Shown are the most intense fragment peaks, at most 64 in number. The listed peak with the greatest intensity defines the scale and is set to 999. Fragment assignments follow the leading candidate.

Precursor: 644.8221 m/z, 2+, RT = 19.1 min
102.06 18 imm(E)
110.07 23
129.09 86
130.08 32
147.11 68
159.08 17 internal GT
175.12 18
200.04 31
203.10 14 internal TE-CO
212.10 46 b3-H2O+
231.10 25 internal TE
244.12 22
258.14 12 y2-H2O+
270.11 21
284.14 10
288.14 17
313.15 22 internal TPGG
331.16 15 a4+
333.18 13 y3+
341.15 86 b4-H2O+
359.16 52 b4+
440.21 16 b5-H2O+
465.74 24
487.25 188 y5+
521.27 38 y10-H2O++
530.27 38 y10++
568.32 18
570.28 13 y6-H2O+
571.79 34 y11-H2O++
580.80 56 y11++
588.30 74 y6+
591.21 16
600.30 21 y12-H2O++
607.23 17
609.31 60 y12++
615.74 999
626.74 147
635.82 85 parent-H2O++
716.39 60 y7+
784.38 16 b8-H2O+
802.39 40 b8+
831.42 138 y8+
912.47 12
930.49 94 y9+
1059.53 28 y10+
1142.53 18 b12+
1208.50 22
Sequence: AGTEVDKTPGGEK - 99%
PTMs: none; Monoisotopic mass: 1287.6307 Da; Intensity explained: 46%; Bond coverage: 10 of 12; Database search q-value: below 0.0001; Species: Gallus gallus; Measured neutral mass: 1287.630 Da

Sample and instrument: organism=Gallus gallus. Recorded for this sample: strain: specific-pathogen-free White Leghorn; material: spleen; time: 4 days post-infection. Digestion was done with trypsin. Acquisition was done on Q Exactive.